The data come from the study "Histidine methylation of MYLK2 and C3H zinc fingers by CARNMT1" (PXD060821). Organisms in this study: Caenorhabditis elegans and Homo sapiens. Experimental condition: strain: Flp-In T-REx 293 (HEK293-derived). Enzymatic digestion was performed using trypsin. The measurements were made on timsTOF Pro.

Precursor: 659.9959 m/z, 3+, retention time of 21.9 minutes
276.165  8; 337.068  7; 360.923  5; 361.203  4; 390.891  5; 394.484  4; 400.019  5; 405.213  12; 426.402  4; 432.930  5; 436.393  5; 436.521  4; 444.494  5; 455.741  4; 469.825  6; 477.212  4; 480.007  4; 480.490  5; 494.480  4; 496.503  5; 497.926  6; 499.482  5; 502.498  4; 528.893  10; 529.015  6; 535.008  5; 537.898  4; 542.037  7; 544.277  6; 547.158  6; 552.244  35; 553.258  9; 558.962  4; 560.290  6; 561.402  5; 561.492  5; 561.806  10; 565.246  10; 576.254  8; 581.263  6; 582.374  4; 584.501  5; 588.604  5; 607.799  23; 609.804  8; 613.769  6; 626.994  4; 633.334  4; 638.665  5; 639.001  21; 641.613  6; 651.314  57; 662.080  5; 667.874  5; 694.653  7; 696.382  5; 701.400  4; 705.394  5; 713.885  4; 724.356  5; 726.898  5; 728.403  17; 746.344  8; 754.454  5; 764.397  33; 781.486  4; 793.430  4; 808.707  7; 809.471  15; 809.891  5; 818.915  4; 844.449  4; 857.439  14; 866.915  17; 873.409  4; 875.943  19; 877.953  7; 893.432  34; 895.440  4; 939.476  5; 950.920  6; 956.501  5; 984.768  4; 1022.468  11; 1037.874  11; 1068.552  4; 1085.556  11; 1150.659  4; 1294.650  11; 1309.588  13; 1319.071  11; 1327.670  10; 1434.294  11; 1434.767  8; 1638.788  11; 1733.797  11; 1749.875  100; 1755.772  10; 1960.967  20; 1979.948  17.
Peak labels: 276.17 [y2 +TR]; 405.21 [y3 +E]; 552.24 [y4 +M(+15.99)]; 651.31 [y5 +V]; 764.40 [y6 +I]; 893.43 [y7 +E]; 1022.47 [y8 +E]; 818.92 [y13++]; 1749.88 [y14 +L]; 696.38 [b6]; 809.47 [b7 +I]; 956.50 [b8 +M(+15.99)]; 1085.56 [b9 +E]; 607.80 [b10++ +E]; 1327.67 [b11 +I]; 713.89 [b12++ +V]; 576.25 [y9-H2O++]; 746.34 [y12-NH3++]; 809.89 [y13-H2O++]; 866.92 [y14-NH3++]; 939.48 [b8-NH3]; 638.67 [parent-CH4SO+++]
Top candidate: DILKPEIM(+15.99)EEIVM(+15.99)ETR
Estimated confidence: high
Not ruled out: nothing close
Molecular formula: C84H144N20O30S2; Theoretical neutral mass: 1976.9799 Da; Error: -7.1 ppm; Bonds covered: 11 of 15; Source protein: Exosome complex component RRP4 (EXOSC2, Q13868); Position in protein: 270-285; Taxon: Homo sapiens; Neutral mass: 1976.966 Da; Stretches of unproven order: D1-I2, K4-E6, T15-R16